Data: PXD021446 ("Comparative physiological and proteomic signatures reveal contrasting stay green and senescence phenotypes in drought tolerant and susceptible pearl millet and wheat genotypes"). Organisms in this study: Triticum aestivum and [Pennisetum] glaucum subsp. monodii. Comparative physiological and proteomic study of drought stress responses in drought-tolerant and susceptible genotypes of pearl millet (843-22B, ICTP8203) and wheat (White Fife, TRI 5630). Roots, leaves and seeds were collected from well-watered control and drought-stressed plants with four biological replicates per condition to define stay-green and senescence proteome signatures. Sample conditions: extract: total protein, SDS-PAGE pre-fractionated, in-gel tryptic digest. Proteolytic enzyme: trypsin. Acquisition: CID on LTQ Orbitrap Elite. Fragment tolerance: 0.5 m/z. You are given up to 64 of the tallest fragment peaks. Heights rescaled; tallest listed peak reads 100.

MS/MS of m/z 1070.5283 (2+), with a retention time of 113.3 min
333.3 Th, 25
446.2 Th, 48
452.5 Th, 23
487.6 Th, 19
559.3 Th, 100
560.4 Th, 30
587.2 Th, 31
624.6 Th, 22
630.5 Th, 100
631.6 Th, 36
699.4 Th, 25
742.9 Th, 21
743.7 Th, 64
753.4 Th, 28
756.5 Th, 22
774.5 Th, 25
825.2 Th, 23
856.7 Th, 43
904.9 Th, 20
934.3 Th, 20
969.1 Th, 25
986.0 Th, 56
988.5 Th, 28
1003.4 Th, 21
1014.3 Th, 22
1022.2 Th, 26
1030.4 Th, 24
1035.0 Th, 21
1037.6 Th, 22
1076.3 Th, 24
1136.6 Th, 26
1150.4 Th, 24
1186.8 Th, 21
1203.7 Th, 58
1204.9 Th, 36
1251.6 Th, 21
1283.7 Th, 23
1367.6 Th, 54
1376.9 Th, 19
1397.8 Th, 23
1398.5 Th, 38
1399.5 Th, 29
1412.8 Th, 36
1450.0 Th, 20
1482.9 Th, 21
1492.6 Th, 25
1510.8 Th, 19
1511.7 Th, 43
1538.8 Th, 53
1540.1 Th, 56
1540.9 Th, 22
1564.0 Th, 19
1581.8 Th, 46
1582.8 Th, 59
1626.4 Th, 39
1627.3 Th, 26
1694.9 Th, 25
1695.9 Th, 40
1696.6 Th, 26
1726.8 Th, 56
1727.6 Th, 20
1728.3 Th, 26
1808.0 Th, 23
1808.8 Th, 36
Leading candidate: AVAGDTSGDYESMLLALLGKE 0.99
Mods: none
Chemical formula: C92H150N22O34S
Calculated mass: 2139.0406 Da
Precursor mass error: +0.7 ppm
Bond coverage: 11 of 20
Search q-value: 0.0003
Observed mass: 2139.042 Da
Order not shown by the fragments: A3-D5, T6-S7, G8-D9, E11-M13, G19-E21
Identified fragments: 333.3 -> y(3)+; 446.2 -> y(4)+; 559.3 -> y(5)+; 560.4 -> y(5)+ isotope; 630.5 -> y(6)+; 631.6 -> y(6)+ isotope; 774.5 -> b(9)+; 856.7 -> y(8)+; 986.0 -> y(19)++; 1035.0 -> y(20)++; 1203.7 -> y(11)+; 1204.9 -> y(11)+ isotope; 1492.6 -> b(15)-H2O+; 1510.8 -> b(15)+; 1538.8 -> y(14)+; 1581.8 -> b(16)+; 1694.9 -> b(17)+; 1726.8 -> y(16)+; 1727.6 -> y(16)+ isotope; 1808.0 -> b(18)+